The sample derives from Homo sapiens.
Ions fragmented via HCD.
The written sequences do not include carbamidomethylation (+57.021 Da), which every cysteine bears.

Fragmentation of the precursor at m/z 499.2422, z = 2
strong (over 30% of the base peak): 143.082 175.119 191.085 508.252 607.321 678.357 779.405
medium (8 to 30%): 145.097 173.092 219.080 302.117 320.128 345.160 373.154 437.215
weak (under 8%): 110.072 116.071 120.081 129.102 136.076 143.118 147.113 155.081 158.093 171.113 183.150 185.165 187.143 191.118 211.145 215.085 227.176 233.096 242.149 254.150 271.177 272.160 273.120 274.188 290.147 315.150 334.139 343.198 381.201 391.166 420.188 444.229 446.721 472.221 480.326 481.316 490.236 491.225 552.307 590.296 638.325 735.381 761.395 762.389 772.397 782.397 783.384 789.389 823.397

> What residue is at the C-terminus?
The residue is arginine (R).

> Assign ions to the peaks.
y1 +R = 175.12; y2 +D = 290.15; y3 +F = 437.22; y4 +A = 508.25; y5 +V = 607.32; y6 +A = 678.36; y7 +T = 779.41; b2 +SM = 219.08; b3 +T = 320.13; b4 +A = 391.17; b5 +V = 490.24; y1-NH3 = 158.09; y2-NH3 = 273.12; y3-NH3 = 420.19; y4-NH3 = 491.23; y5-NH3 = 590.30; y7-H2O = 761.40; y7-H2O++ = 381.20; y8-H2O++ = 446.72; b3-H2O = 302.12; b4-H2O = 373.15; b5-H2O = 472.22; a2 = 191.09; int. AV-CO = 143.12; int. TA-CO = 145.10; int. TA-H2O = 155.08; int. AV = 171.11; int. TA = 173.09; int. MT-H2O = 215.09; int. MT = 233.10; int. AVA = 242.15; int. TAV-H2O = 254.15; int. TAV = 272.16; int. AFD = 334.14; int. TAVA = 343.20; imm(F) = 120.08

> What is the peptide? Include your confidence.
SMTAVAFDR, very high

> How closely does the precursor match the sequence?
The m/z calculates to 499.2422, so the error is 0.0 ppm.